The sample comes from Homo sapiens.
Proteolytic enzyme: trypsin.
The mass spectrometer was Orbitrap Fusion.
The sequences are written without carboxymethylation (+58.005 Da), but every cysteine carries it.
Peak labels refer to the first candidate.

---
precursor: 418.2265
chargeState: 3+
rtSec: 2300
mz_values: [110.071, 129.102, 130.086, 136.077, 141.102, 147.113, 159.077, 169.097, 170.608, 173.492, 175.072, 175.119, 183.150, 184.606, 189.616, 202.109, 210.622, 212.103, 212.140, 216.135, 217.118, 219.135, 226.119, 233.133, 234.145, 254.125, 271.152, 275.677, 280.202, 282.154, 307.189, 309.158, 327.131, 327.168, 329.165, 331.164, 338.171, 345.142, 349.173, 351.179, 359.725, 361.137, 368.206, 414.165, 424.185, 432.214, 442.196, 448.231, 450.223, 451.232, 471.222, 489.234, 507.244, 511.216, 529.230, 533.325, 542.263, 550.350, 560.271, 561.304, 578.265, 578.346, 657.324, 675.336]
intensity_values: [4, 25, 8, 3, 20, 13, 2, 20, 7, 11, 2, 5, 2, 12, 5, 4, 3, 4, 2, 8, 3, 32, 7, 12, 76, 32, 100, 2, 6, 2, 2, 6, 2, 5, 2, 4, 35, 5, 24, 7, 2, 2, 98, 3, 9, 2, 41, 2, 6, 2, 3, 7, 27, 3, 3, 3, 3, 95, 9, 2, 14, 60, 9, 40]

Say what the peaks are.
147.113 is y1 +K, 234.145 is y2 +S, 349.173 is y3 +N(+0.98), 450.223 is y4 +T, 507.244 is y5 +G, 254.125 is y5(2+), 675.336 is y7 +PA, 338.171 is y7(2+), 271.152 is b2 +NR, 136.077 is b2(2+), 368.206 is b3 +P, 184.606 is b3(2+), 233.133 is b4(2+) +P, 578.346 is b5 +L, 129.102 is y1-H2O, 130.086 is y1-NH3, 216.135 is y2-H2O, 217.118 is y2-NH3, 331.164 is y3-H2O, 432.214 is y4-H2O, 489.234 is y5-H2O, 560.271 is y6-H2O, 657.324 is y7-H2O, 329.165 is y7-H2O(2+), 351.179 is b3-NH3, 448.231 is b4-NH3, 550.350 is a5, 141.102 is int PA-CO, 159.077 is int GT, 169.097 is int PA, 226.119 is int PAG, 327.168 is int PAGT, 345.142 is int AGTN(+0.98), 361.137 is int GTN(+0.98)S, 442.196 is int PAGTN(+0.98), 529.230 is int PAGTN(+0.98)S

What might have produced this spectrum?
NRPPLPAGTN(+0.98)SK (prob. 99%)